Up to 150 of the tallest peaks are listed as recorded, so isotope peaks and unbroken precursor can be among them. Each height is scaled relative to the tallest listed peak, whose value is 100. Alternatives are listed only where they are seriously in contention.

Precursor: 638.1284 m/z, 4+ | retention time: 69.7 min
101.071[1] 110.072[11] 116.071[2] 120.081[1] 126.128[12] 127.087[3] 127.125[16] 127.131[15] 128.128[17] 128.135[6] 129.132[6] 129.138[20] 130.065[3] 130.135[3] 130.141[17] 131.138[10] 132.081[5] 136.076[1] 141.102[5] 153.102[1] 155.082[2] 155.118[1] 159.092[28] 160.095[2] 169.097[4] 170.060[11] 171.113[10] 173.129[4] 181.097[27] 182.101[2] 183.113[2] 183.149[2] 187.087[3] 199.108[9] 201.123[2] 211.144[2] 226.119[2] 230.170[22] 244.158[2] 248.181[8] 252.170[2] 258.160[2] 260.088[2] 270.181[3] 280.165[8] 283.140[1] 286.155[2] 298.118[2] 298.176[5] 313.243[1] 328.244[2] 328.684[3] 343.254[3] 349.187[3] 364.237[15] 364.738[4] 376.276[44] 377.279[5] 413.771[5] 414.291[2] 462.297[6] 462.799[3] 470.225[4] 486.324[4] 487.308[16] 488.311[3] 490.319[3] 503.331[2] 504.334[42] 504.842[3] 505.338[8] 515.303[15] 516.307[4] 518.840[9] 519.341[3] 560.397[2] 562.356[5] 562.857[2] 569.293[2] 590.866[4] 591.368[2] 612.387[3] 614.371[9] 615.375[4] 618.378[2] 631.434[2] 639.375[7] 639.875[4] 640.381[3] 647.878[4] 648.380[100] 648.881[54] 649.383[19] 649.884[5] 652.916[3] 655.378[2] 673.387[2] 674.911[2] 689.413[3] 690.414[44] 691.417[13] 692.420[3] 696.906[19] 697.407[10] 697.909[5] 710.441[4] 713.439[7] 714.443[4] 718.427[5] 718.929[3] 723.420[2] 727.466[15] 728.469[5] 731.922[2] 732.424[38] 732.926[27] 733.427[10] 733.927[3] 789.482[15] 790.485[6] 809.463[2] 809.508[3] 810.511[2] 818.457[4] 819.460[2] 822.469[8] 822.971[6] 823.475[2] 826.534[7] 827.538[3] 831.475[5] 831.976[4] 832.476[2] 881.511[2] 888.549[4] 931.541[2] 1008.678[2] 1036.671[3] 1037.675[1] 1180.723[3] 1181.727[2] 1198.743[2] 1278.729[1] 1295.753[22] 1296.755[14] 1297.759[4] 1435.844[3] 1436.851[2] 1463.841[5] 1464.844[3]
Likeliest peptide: (+229.16)-LRLDVPISGDPAPTVVWQK(+229.16) [99%]
Modifications: a TMT 6/10/11-plex tag on the N-terminus and a TMT 6/10/11-plex tag on K19; Molecular formula: C112[13C]8H195N27[15N]2O31; Theoretical neutral mass: 2548.4783 Da; Mass error: +2.4 ppm; Explained intensity: 84%; Backbone bonds with an ion: 15 of 18; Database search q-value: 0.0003; Protein: Myosin-binding protein C, cardiac-type (Mybpc3, O70468); Position in protein: 663-681; Protein's organism: Mus musculus; Order not fixed by the main ion series: R2-D4, P13-T14
Peak labels: [(101.071, "Q immonium"), (126.128, "tag reporter"), (127.125, "tag reporter"), (127.131, "tag reporter"), (128.128, "tag reporter"), (128.135, "tag reporter"), (129.132, "tag reporter"), (129.138, "tag reporter"), (130.135, "tag reporter"), (130.141, "tag reporter"), (131.138, "tag reporter"), (141.102, "internal PA-CO"), (159.092, "W immonium"), (160.095, "W immonium iso1"), (169.097, "internal PA"), (171.113, "internal PT-CO"), (173.129, "internal IS-CO"), (181.097, "internal PT-H2O"), (182.101, "internal PT-H2O iso1"), (183.113, "internal IS-H2O"), (183.149, "internal PI-CO"), (199.108, "internal PT"), (201.123, "internal IS"), (211.144, "internal PI"), (230.170, "tag ion"), (244.158, "y2-NH3++"), (258.160, "internal VW-CO"), (260.088, "internal SGD"), (280.165, "internal PIS-H2O"), (286.155, "internal VW"), (298.176, "internal PIS"), (343.254, "b1"), (364.237, "b4++"), (364.738, "b4++ iso1"), (376.276, "y1"), (377.279, "y1 iso1"), (413.771, "b5++"), (462.297, "b6++"), (462.799, "b6++ iso1"), (470.225, "internal PISGD"), (486.324, "y2-H2O"), (487.308, "y2-NH3"), (488.311, "y2-NH3 iso1"), (504.334, "y2"), (505.338, "y2 iso1"), (518.840, "b7++"), (519.341, "b7++ iso1"), (562.356, "b8++"), (562.857, "b8++ iso1"), (590.866, "b9++"), (591.368, "b9++ iso1"), (648.380, "b10++"), (648.881, "b10++ iso1"), (649.383, "b10++ iso2"), (649.884, "b10++ iso3"), (673.387, "y3-NH3"), (690.414, "y3"), (691.417, "y3 iso1"), (692.420, "y3 iso2"), (696.906, "b11++"), (697.407, "b11++ iso1"), (697.909, "b11++ iso2"), (710.441, "b4-NH3"), (723.420, "b12-H2O++"), (727.466, "b4"), (728.469, "b4 iso1"), (732.424, "b12++"), (732.926, "b12++ iso1"), (733.427, "b12++ iso2"), (733.927, "b12++ iso3"), (789.482, "y4"), (790.485, "y4 iso1"), (809.508, "b5-NH3"), (810.511, "b5-NH3 iso1"), (822.469, "b14-H2O++"), (822.971, "b14-H2O++ iso1"), (823.475, "b14-H2O++ iso2"), (826.534, "b5"), (827.538, "b5 iso1"), (831.475, "b14++"), (831.976, "b14++ iso1"), (832.476, "b14++ iso2"), (888.549, "y5"), (1008.678, "a7"), (1036.671, "b7"), (1037.675, "b7 iso1"), (1180.723, "b9"), (1181.727, "b9 iso1"), (1278.729, "b10-NH3"), (1295.753, "b10"), (1296.755, "b10 iso1"), (1297.759, "b10 iso2"), (1435.844, "a12"), (1436.851, "a12 iso1"), (1463.841, "b12"), (1464.844, "b12 iso1")]

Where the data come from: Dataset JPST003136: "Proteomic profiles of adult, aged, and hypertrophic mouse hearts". Sampled organism(s): Mus musculus. Left ventricles homogenized and sonicated, trypsin digested, TMT 10-plex labelled, high-pH reversed-phase fractionated; nanoLC on Easy-nLC, 120 min gradient, Q-Exactive HF DDA top 15. The digestion used trypsin. MS2 fragmentation method: HCD.